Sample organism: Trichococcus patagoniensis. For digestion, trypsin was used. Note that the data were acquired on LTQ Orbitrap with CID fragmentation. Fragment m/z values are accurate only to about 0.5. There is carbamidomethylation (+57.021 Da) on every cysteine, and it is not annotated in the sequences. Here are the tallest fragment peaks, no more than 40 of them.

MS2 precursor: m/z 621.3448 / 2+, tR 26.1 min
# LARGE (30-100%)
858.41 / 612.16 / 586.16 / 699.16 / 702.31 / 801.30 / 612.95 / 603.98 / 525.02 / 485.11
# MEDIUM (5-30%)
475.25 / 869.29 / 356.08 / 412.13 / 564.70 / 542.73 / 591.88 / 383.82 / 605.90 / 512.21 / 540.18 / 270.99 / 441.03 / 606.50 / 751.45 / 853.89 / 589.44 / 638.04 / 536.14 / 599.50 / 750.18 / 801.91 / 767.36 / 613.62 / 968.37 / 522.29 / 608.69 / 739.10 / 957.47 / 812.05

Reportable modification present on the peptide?
No modifications to list.

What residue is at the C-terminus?
Arginine, R.

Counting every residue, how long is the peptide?
A total of 13 residues.

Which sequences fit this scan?
IGGGVGVNLSNVR (confidence 90%)

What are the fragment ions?
y4+ 475.25, y6+ 702.31, y7+ 801.30, y8+ 858.41, y9+ 957.47, y11++ 536.14, y12++ 564.70, b6+ 441.03, b7+ 540.18, b9+ 767.36, b11+ 968.37, a5+ 356.08, a7+ 512.21, p-H2O++ 612.16